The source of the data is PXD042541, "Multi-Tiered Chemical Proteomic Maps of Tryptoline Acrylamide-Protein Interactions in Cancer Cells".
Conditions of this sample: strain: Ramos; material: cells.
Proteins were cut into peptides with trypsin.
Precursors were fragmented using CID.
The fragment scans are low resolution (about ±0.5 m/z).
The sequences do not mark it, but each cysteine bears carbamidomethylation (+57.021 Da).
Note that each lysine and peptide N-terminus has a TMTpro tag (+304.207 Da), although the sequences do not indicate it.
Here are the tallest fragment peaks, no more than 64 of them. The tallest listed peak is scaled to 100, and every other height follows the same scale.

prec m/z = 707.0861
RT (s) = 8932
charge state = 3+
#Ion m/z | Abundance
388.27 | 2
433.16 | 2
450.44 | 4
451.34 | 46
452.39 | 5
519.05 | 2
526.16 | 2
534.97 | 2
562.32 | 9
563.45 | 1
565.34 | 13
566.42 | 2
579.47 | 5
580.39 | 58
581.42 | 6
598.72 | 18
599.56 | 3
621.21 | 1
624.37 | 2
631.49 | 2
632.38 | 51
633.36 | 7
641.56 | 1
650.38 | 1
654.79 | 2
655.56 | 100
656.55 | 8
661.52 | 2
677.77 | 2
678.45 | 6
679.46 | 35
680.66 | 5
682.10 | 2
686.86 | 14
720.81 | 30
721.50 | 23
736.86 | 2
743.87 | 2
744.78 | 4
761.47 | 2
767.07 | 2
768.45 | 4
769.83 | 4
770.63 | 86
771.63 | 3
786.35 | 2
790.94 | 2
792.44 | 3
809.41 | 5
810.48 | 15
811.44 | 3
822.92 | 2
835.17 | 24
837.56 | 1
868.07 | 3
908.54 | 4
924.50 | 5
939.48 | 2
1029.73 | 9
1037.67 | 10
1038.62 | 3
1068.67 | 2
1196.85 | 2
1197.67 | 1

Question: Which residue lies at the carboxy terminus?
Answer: That is lysine (K).

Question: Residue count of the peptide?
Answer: 13 amino acid residues.

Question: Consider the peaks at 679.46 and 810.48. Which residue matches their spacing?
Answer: The residue mass of methionine (M) is 131.04, which matches the gap of 131.02.

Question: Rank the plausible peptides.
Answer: DVIPPLEQLMVEK, near certain, 99%

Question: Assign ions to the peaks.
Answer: b9++ = 655.56, b11++ = 770.63, y2 = 580.39, b3 = 632.38, y1 = 451.34, y3 = 679.46, b10++ = 720.81, b12++ = 835.17, b8++ = 598.72, y4 = 810.48, y9-H2O++ = 686.86, y2-H2O = 562.32, b3 M+1 = 633.36, y2 M+1 = 581.42, y1 M+1 = 452.39, y4 M+1 = 811.44, b7++ = 534.97, b7 = 1068.67, y3-H2O = 661.52, y2-H2O M+1 = 563.45

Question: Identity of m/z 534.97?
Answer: What appears at m/z 534.97 is b7++, namely the first 7 residues (DVIPPLE), charge 2+.

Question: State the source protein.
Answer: Rho GTPase-activating protein 15 (ARHGAP15, Q53QZ3), residues 70 to 82.

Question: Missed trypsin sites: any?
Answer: Count: 0.

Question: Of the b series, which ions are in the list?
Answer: b3, b7, b8, b9, b10, b11 and b12.